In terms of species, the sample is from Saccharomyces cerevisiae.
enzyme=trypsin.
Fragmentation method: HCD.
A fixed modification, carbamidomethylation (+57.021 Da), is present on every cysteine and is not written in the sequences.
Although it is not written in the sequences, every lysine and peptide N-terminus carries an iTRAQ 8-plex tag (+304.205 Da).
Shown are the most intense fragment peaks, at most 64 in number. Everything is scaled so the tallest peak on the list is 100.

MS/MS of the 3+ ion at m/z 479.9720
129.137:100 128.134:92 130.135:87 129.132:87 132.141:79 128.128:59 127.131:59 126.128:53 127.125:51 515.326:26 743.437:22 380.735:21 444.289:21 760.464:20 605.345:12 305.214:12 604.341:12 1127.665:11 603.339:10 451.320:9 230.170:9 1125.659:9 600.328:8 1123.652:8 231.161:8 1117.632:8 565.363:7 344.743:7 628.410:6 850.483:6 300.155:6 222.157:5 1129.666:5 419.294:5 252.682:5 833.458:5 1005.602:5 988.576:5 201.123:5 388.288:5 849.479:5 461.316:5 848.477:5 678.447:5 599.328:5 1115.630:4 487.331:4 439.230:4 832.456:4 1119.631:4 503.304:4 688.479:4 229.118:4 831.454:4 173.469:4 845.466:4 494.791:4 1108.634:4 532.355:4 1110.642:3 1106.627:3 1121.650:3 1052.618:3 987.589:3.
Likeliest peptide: RAIDLNK
Probability correct: 90%
Formula: C49[13C]14H112N18[15N]2O17
Monoisotopic mass: 1436.8925 Da
Mass error: +1.2 ppm
Bond coverage: 5 of 6
From protein: Aconitate hydratase, mitochondrial (ACO1, P19414)
Position in protein: 138-144
Stretches of unproven order: I3-D4
Fragment annotation: b1^2 at 231.16, cleaved tag at 305.21, b4^2 at 380.74, y1 at 451.32, b1 at 461.32, b2-NH3 at 515.33, b2 at 532.36, y2 at 565.36, b3-NH3 at 628.41, y3 at 678.45, b4-NH3 at 743.44, b4 at 760.46, b6 at 987.59